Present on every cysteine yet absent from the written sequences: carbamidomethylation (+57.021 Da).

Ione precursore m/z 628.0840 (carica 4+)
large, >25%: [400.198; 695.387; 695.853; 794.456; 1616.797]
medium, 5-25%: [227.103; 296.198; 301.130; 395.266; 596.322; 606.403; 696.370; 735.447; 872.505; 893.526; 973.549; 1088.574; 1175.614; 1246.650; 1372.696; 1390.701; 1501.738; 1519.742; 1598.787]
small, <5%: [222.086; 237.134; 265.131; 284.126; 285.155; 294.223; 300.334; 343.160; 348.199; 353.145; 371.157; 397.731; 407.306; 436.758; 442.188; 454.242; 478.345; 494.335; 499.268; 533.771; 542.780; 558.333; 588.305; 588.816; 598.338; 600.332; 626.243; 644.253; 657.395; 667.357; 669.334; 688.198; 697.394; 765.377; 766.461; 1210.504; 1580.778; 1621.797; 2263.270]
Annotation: y15 1616.797, b7 794.456, b6 695.387, b3 400.198, y13++ 695.853, y14 1519.742, y8 973.549, b2 301.130, y14-H2O 1501.738, y6 735.447, b5 596.322, b8 893.526, y15-H2O 1598.787, y7 872.505, int. PE 227.103, y10 1175.614, y11 1246.650, y5 606.403, y13 1390.701, int. VPVV 395.266, y9 1088.574, y13-H2O 1372.696, int. VPV 296.198, int. PEG 284.126, y2 294.223, b6++ 348.199, y7++ 436.758, int. PVVVV 494.335, y10++ 588.305, y3 407.306, y4 478.345, a7 766.461, b7++ 397.731, int. HV 237.134, int. PEGS 371.157
Sequences that fit: {"YHVPVVVVPEGSASDTHEQAILR[Label:13C(6)]": "99%"}
PTMs: a heavy SILAC label on R23; Molecular formula: C105[13C]6H175N31O35; Monoisotopic mass: 2508.3068 Da; Precursor error: +0.0 ppm; Share of listed intensity explained: 85%; Cleavages seen: 18 of 22; Protein match: Dolichyl-diphosphooligosaccharide--protein glycosyltransferase subunit 2 (RPN2, P04844); Location: 267-289; Measured neutral mass: 2508.307 Da

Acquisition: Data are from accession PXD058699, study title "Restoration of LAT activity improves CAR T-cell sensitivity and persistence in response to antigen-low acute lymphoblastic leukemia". The sample derives from Homo sapiens. Digestion protease: trypsin. Source instrument: Q Exactive HF-X. These are deconvoluted peaks, so an ion of higher charge, the precursor included, can appear at its 1+ m/z.